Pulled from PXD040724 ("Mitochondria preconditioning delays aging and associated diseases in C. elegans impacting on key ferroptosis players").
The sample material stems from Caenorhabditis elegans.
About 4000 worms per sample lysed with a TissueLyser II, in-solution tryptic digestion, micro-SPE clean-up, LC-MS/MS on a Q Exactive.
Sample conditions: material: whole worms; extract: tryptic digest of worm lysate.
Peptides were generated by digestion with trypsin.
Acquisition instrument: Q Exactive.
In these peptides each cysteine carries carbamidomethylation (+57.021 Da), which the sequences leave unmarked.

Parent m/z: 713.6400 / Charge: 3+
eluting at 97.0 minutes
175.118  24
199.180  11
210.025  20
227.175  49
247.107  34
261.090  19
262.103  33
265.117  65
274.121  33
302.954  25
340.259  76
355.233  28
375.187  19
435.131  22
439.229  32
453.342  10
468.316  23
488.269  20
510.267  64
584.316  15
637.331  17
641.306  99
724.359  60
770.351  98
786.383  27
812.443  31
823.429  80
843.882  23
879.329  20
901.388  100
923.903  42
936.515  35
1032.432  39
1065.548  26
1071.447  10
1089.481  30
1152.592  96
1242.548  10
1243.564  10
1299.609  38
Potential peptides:
  EYCDSGKGPLMMEMATYR - 99%
PTMs: only the fixed ones
Molecular formula: C89H139N23O30S4
Monoisotopic mass: 2137.8941 Da
Bond coverage: 11 of 17
Protein's organism: Caenorhabditis elegans
Measured neutral mass: 2137.898 Da
Order not fixed by the main ion series: E1-Y2, S5-G8, P9-L10, T16-Y17
Explained peaks:
175.12  y1
439.23  y3
510.27  y4
641.31  y5
770.35  y6
901.39  y7
1032.43  y8
1242.55  y10
786.38  y14++
843.88  y15++
923.90  y16++
435.13  b3-H2O
879.33  b8-H2O
1089.48  b10-H2O
265.12  a2
261.09  internal ME